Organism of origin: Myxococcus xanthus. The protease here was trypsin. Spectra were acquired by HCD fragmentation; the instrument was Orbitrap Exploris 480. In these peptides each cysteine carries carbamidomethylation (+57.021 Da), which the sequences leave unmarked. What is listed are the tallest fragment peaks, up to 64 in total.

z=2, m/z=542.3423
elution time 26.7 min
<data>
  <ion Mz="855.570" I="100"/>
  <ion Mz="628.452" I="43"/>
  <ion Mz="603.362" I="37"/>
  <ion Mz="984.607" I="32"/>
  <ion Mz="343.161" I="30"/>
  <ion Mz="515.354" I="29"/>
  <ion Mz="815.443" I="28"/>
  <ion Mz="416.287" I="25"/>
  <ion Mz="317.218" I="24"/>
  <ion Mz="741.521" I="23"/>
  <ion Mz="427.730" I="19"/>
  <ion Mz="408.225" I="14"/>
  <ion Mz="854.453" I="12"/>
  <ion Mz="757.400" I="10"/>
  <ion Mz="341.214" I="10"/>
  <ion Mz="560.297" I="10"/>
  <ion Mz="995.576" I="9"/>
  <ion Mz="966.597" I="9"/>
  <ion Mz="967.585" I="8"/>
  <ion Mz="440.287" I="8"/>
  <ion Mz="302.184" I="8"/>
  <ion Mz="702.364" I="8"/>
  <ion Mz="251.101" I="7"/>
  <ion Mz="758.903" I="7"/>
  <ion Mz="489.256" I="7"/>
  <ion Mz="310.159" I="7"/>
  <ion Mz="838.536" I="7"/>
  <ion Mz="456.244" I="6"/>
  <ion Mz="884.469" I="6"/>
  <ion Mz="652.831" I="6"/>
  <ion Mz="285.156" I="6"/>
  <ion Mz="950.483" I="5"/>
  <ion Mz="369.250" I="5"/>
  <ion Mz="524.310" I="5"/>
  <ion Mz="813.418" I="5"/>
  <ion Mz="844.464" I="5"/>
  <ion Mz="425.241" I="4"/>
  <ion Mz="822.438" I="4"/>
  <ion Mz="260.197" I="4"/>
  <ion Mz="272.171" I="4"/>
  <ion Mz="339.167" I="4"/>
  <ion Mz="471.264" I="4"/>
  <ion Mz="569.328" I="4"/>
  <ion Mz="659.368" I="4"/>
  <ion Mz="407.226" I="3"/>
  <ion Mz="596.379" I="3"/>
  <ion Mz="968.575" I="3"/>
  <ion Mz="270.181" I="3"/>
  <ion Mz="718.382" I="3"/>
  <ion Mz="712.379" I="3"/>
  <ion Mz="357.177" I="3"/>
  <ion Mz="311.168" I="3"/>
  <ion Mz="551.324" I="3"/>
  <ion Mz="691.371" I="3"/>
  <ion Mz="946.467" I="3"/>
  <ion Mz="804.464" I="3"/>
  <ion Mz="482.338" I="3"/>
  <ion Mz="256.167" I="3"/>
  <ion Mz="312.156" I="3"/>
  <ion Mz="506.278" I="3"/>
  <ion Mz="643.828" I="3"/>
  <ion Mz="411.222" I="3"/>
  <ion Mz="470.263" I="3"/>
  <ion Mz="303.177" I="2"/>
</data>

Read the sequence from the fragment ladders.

The neutral mass is 1082.670 Da for the 2+ precursor at m/z 542.3423.

Take water plus a proton (19.018) as the start and read the y series from the C-terminus:
y2 260.197: +241.179 = tentatively K + L/I, order unknown
y3 317.218: +57.021 = G
y4 416.287: +99.069 = V
y5 515.354: +99.067 = V
y7 741.521: +226.167 = perhaps L/I + L/I
y8 855.570: +114.049 = N
y9 984.607: +129.037 = E
The gap from the last y ion to the whole peptide (MH+) is 99.07, which corresponds to V

The b series is read from the N-terminus and starts from a proton (1.007):
b(n) 343.161: +342.154 = a gap that this step does not resolve
b(n) 456.244: +113.083 = L/I
b(n) 569.328: +113.084 = L/I

What the steps support is VENLLVVG{241.179}; they leave the rest open. Mass does not tell L from I, so L stands for either.

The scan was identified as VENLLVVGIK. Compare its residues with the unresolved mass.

241.179 Da is IK, whose residues add up to 241.179.
Peptide mass: 1082.670 Da (calculated).

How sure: 99%
Fragment annotation: 256.167 = int(VVG) | 260.197 = y2+ | 270.181 = int(VGI) | 317.218 = y3+ | 339.167 = int(ENL-H2O) | 343.161 = b3+ | 357.177 = int(ENL) | 369.250 = int(LVVG) | 416.287 = y4+ | 440.287 = int(NLLV) | 456.244 = b4+ | 470.263 = int(ENLL) | 515.354 = y5+ | 569.328 = b5+ | 741.521 = y7+ | 838.536 = y8-NH3+ | 855.570 = y8+ | 966.597 = y9-H2O+ | 967.585 = y9-NH3+ | 984.607 = y9+